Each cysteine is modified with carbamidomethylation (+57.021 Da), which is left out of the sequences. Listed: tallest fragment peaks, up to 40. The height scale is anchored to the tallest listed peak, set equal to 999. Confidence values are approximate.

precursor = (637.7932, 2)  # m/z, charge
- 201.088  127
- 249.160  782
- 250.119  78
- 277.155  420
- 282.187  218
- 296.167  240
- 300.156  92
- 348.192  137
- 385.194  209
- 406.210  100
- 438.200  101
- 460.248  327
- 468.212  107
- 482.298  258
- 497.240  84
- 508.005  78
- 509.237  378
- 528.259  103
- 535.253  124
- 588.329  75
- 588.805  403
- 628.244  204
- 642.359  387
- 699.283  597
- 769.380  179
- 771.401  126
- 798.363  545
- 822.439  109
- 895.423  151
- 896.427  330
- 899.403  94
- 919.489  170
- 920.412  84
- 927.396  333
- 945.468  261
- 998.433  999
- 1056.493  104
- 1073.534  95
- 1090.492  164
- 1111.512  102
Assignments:
201.088 int AE
249.160 a2
277.155 b2
296.167 y2
300.156 int AEV
348.192 b3
468.212 y4
628.244 y5
699.283 y6
927.396 y8
998.433 y9
1111.512 y10
Peptide candidates: {"YLAEVACGDDR(+6)": "confident, 99%"}
PTMs: a heavy SILAC label on R11; Chemical formula: C46[13C]6H81N15O20S; Calculated mass: 1273.5704 Da; Backbone bonds with an ion: 7 of 10; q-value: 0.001; Source protein: 14-3-3 protein theta (YWHAQ, P27348); Residues: 128-138; Order taken from the database: E4-V5, G8-D9, D10-R11

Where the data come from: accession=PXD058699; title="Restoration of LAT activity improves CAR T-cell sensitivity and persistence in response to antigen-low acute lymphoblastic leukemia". The biological material was derived from Homo sapiens. Recorded for this sample: strain: Jurkat (CD22BBz CAR clone) co-incubated with NALM6; material: cells; time: 15 min co-incubation; extract: phosphopeptides (TiO2 and Fe-NTA enrichment); fraction: high pH fraction 6. Enzyme: trypsin. The instrument in this experiment was Q Exactive HF-X; ions were fragmented by HCD.